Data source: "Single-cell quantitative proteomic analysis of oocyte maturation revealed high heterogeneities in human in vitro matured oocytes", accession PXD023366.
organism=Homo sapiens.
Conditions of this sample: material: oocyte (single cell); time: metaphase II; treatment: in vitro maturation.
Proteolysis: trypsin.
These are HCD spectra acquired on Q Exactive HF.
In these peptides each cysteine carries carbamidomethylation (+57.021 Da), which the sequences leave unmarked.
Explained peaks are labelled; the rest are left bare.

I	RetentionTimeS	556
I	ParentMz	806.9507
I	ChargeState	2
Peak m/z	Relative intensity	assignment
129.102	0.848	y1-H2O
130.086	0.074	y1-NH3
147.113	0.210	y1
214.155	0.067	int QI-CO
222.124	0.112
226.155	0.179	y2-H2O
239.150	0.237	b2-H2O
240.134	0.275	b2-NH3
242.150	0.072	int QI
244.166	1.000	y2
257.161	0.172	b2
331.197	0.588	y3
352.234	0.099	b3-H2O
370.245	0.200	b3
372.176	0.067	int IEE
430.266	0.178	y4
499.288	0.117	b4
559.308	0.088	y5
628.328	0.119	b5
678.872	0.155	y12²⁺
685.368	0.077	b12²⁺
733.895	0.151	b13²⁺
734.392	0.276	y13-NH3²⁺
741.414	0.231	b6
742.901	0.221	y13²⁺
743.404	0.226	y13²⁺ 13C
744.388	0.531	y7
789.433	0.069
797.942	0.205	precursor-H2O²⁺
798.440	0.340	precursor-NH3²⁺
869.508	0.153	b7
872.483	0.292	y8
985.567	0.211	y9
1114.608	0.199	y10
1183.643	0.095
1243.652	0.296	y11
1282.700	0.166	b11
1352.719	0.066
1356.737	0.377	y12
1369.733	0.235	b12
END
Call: KQIEELKGQEVSPK
Estimated confidence: very strong, 99%
Share of listed intensity explained: 96%; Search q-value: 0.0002; Neutral mass: 1611.887 Da